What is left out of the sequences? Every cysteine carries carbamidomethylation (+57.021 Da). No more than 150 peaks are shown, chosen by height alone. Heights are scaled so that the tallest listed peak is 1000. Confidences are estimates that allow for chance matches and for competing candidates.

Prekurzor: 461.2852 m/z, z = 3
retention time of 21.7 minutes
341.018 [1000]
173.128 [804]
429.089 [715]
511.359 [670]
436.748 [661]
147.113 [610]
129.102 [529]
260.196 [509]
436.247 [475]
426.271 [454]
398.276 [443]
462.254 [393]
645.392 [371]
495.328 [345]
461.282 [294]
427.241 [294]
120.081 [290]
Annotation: {"147.113": "y1 +K", "260.196": "y2 +L", "645.392": "y6", "436.247": "y8^2+ +PE", "398.276": "b4", "511.359": "b5 +I", "129.102": "y1-H2O", "427.241": "y8-H2O^2+", "461.282": "prec^3+"}
Candidate: LKGVIPESQAVLK - 90%
Chemical formula: C63H112N16O18 | Bonds covered: 5 of 12 | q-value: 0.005 | Neutral mass: 1380.834 Da | Order taken from the database: L1-V4, P6-E7, S8-V11

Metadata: Enzyme used for proteolysis: trypsin. The data come from Orbitrap Astral.